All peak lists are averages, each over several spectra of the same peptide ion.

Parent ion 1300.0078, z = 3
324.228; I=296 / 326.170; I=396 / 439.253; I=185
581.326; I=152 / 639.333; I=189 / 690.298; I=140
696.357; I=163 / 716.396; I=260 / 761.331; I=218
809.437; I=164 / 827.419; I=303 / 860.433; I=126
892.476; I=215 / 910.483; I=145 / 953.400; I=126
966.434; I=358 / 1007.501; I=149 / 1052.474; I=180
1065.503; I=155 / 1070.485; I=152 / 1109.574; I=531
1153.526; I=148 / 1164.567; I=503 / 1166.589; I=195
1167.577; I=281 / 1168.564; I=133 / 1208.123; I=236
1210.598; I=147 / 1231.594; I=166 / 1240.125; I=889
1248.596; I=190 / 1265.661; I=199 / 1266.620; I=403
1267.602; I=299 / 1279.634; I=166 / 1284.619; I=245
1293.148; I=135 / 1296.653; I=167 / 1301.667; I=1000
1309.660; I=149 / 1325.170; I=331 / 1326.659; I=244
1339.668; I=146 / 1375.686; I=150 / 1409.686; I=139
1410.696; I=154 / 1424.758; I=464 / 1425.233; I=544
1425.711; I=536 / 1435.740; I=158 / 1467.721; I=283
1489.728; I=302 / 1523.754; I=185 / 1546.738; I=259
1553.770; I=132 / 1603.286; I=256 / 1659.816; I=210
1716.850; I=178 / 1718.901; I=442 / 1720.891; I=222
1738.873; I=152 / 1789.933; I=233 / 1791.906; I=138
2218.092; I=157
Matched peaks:
716.396,y6
1210.598,y10
1409.686,y13
1718.901,y16
1789.933,y17
326.170,b3
439.253,b4
639.333,b6
696.357,b7
809.437,b8
910.483,b9
1166.589,b12
1265.661,b13
1720.891,b18
2218.092,y22-NH3
1109.574,y22-NH3 2+
1279.634,y25-H2O 2+
892.476,b9-H2O
1167.577,b12 13C
1168.564,b12 13C2
1410.696,y13 13C
Rank 1: PVEIAEGLTAGQVGLPMGMSGIAPVLAGAHLEDLKEAQQ
Estimated confidence: probable, 90%
Other candidates: none found
Modified residues: none | Monoisotopic mass: 3897.0016 Da | Explained intensity: 29% | Bonds covered: 14 of 38 | Protein match: NADH-quinone oxidoreductase subunit G (nuoG, P33602) | Position in protein: 870-908

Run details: This sample is of Escherichia coli origin. The technique used to fragment the peptides was HCD.